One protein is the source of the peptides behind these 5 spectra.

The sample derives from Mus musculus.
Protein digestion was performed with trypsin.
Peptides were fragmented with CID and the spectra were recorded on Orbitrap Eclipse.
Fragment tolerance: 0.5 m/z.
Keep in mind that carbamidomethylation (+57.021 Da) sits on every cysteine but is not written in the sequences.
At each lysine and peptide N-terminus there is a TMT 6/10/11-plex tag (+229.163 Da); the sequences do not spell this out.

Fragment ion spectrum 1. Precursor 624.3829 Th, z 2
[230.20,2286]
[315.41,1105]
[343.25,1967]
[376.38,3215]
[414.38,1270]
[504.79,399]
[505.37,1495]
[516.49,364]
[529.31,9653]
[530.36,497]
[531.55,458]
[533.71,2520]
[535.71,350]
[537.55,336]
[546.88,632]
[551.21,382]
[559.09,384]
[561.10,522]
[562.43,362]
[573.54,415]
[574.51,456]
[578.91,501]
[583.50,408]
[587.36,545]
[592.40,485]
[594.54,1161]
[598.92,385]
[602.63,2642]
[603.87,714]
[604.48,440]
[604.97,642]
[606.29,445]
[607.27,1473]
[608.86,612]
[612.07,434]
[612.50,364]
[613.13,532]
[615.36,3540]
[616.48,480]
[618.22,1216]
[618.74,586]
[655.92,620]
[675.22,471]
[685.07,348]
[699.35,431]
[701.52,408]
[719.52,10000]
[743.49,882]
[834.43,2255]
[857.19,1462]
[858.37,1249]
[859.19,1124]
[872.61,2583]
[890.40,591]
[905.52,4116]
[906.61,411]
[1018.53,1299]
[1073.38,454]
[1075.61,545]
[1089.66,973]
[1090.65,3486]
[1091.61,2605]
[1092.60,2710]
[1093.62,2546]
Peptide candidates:
  LADTLEK - 99%
Assignments:
m/z 315.41: a1
m/z 343.25: b1
m/z 376.38: y1
m/z 414.38: b2
m/z 505.37: y2
m/z 529.31: b3
m/z 530.36: b3+i
m/z 612.50: b4-H2O
m/z 615.36: parent-H2O^2
m/z 618.22: y3
m/z 701.52: y4-H2O
m/z 719.52: y4
m/z 743.49: b5
m/z 834.43: y5
m/z 872.61: b6
m/z 905.52: y6
m/z 906.61: y6+i

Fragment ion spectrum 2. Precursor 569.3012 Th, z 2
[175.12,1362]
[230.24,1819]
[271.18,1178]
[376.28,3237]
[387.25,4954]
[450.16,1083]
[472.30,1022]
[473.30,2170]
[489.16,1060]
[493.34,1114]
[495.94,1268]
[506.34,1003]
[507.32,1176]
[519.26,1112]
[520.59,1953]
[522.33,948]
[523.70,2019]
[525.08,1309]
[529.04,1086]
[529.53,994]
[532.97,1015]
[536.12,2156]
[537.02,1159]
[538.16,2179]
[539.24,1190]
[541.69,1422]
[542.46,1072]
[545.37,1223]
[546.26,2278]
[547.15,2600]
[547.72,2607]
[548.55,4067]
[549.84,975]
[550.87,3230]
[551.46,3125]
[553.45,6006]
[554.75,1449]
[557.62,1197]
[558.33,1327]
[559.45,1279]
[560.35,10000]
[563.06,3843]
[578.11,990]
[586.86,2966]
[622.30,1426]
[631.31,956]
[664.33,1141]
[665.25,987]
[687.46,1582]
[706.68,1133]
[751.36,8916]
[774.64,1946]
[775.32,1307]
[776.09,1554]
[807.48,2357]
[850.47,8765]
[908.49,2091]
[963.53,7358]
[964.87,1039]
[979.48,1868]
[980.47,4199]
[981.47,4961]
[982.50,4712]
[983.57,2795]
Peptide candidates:
  TCMEVLR - 90%
Assignments:
m/z 175.12: y1
m/z 271.18: y2-NH3
m/z 387.25: y3
m/z 473.30: b2-H2O
m/z 560.35: parent-H2O^2
m/z 622.30: b3
m/z 751.36: b4
m/z 807.48: y6
m/z 850.47: b5
m/z 963.53: b6

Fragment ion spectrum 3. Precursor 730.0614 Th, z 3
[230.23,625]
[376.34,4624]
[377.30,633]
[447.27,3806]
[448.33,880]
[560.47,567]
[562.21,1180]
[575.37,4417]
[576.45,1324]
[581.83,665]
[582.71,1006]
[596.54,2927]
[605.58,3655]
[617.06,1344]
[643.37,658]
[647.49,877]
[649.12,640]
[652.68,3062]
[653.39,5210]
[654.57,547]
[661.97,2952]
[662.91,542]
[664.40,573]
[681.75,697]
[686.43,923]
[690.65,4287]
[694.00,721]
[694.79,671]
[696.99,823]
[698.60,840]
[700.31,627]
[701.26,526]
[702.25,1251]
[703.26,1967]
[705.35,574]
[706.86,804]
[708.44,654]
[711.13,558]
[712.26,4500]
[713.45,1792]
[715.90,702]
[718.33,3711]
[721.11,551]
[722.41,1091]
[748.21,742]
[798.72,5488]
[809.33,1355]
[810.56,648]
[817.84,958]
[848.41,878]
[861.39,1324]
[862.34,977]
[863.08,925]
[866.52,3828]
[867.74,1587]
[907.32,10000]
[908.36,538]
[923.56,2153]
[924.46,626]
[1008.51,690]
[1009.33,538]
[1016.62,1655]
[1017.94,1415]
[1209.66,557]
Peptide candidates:
  CLNMIFNSIGSFQAK - 99%
Assignments:
m/z 376.34: y1
m/z 377.30: y1+i
m/z 447.27: y2
m/z 448.33: y2+i
m/z 562.21: b7^2
m/z 575.37: y3
m/z 576.45: y3+i
m/z 581.83: y9-H2O^2
m/z 596.54: b8-H2O^2
m/z 605.58: b8^2
m/z 617.06: b3
m/z 652.68: b9-H2O^2
m/z 661.97: b9^2
m/z 664.40: y10^2
m/z 690.65: b10^2
m/z 705.35: y4-NH3
m/z 721.11: y11^2
m/z 722.41: y4
m/z 748.21: b4
m/z 798.72: b12-H2O^2
m/z 809.33: y5
m/z 848.41: y6-H2O
m/z 861.39: b5
m/z 866.52: y6
m/z 907.32: b14^2
m/z 1008.51: b6
m/z 1009.33: b6+i
m/z 1209.66: b8

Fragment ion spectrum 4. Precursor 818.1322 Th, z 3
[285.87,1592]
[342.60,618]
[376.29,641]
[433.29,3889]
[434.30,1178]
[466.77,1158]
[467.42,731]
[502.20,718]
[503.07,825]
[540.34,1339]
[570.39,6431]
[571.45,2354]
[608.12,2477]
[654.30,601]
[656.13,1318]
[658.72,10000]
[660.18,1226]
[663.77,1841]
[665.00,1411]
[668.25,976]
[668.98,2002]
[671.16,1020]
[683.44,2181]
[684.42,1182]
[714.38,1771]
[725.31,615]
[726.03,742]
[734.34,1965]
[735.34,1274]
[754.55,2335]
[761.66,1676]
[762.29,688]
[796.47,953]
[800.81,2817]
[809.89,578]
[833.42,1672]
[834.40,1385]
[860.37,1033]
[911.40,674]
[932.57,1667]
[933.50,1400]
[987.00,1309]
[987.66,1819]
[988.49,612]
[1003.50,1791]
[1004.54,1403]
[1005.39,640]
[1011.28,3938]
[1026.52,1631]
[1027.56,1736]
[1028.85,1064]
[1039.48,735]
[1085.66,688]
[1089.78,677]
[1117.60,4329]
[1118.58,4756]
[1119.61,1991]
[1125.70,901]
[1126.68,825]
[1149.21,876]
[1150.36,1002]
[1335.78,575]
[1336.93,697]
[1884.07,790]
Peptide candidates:
  ELFDVVANPLVDDLIHGK - 99%
Assignments:
m/z 285.87: y3^2
m/z 376.29: y1
m/z 433.29: y2
m/z 434.30: y2+i
m/z 466.77: b6^2
m/z 570.39: y3
m/z 571.45: y3+i
m/z 608.12: b9^2
m/z 668.25: y10^2
m/z 683.44: y4
m/z 684.42: y4+i
m/z 714.38: b11^2
m/z 725.31: y11^2
m/z 734.34: b4
m/z 762.29: b12-H2O^2
m/z 796.47: y5
m/z 833.42: b5
m/z 860.37: y14^2
m/z 911.40: y6
m/z 932.57: b6
m/z 1003.50: b7
m/z 1004.54: b7+i
m/z 1026.52: y7
m/z 1117.60: b8
m/z 1125.70: y8
m/z 1335.78: y10

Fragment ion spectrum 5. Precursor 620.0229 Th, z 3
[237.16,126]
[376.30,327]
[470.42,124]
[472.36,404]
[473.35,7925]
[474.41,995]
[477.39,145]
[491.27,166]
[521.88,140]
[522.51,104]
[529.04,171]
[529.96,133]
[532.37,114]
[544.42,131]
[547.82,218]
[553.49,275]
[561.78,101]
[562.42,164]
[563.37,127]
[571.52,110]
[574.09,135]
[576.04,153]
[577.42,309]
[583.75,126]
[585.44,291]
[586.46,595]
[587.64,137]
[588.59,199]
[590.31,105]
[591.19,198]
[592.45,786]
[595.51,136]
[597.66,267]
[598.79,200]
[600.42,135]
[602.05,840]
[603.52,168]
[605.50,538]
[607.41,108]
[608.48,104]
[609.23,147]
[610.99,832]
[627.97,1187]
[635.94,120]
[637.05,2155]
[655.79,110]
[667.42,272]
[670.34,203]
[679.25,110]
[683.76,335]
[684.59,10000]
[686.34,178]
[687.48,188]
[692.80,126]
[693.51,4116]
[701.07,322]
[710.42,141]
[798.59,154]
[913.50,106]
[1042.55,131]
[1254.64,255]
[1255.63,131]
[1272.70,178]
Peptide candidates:
  LLDINDEETLPK - 99%
Assignments:
m/z 376.30: y1
m/z 473.35: y2
m/z 474.41: y2+i
m/z 553.49: b3-H2O
m/z 577.42: b8-H2O^2
m/z 627.97: b9-H2O^2
m/z 637.05: b9^2
m/z 670.34: y4-NH3
m/z 684.59: b4 or b10-H2O^2
m/z 693.51: b10^2
m/z 1254.64: b9-H2O
m/z 1255.63: b9-H2O+i

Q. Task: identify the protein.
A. Kinesin-like protein KIF23 (Kif23, E9Q5G3).

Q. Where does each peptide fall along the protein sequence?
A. ELFDVVANPLVDDLIHGK (87-104), CLNMIFNSIGSFQAK (135-149), TCMEVLR (369-375), LLDINDEETLPK (486-497), LADTLEK (498-504).

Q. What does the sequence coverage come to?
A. Of 953 residues, they cover 59 (6%).